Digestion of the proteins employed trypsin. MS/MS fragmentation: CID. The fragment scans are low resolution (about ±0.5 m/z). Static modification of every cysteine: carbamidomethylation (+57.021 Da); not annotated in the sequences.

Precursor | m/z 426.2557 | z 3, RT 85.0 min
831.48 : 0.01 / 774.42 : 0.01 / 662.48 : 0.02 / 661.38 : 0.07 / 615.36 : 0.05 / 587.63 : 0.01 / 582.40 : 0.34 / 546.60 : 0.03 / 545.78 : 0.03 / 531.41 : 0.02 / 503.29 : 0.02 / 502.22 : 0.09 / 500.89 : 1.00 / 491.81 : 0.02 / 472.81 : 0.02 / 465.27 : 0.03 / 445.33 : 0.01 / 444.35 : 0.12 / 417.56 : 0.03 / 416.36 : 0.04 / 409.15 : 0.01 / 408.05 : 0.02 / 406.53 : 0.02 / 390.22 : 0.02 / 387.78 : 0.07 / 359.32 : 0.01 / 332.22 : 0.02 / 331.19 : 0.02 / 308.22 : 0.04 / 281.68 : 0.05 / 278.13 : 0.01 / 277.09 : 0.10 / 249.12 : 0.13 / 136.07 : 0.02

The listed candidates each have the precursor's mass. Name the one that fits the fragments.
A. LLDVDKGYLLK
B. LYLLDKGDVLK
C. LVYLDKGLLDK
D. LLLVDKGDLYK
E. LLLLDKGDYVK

B, peptide LYLLDKGDVLK. How many b and y ions match? 1 for A, 10 for B, 2 for C, 1 for D and 2 for E.

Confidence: 0.99
Assignments: 774.42: y7+, 387.78: y7++, 444.35: y8++, 500.89: y9++, 582.40: y10++, 277.09: b2+, 249.12: a2+, 136.07: immonium Y